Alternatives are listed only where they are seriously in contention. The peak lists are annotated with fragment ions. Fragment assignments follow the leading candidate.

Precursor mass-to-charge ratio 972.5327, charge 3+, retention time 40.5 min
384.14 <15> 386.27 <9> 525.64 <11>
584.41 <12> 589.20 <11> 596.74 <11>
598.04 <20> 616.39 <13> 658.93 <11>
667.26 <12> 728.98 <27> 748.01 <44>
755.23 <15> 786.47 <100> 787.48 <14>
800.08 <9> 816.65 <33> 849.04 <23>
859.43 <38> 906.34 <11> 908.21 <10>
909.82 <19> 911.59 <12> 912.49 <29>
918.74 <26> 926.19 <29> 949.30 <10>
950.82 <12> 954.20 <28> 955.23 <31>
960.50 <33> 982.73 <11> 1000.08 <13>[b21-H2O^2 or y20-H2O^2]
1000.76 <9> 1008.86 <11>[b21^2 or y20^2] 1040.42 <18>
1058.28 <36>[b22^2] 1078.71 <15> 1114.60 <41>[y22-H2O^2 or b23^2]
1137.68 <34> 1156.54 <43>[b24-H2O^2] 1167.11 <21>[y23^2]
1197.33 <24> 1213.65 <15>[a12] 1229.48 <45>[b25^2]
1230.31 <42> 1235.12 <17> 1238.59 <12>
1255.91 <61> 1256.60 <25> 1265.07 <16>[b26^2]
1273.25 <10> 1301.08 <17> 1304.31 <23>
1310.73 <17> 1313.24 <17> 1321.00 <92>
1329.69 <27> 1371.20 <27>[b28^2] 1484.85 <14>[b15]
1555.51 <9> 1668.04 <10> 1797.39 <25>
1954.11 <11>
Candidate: LVAEVASKTNDIAGDGTTTATVLTQAIVR
How sure: 0.90
Chemical formula: C124H215N35O45
Calculated mass: 2914.5611 Da
Precursor error: +5.2 ppm
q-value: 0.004
Protein match: Chaperonin GroEL (groEL, A0A2T5I8C0)
Position in protein: 72-100
Measured neutral mass: 2914.576 Da
Stretches of unproven order: L1-A6, S7-D15, G16-V22, L23-Q25, I27-V28

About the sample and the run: Source species: Trichococcus patagoniensis. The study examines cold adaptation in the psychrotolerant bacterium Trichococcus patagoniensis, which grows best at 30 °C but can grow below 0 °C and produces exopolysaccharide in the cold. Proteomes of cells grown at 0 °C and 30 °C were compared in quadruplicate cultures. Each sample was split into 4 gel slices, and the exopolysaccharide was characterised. Sample details: strain: DSM 18806T; material: cells; treatment: growth at 30 °C; extract: French press lysate, in-gel tryptic digest; fraction: gel slice b. The protease here was trypsin. Fragmentation by CID; spectra measured on LTQ Orbitrap. Fragment masses are of low resolution, good to about 0.5 m/z.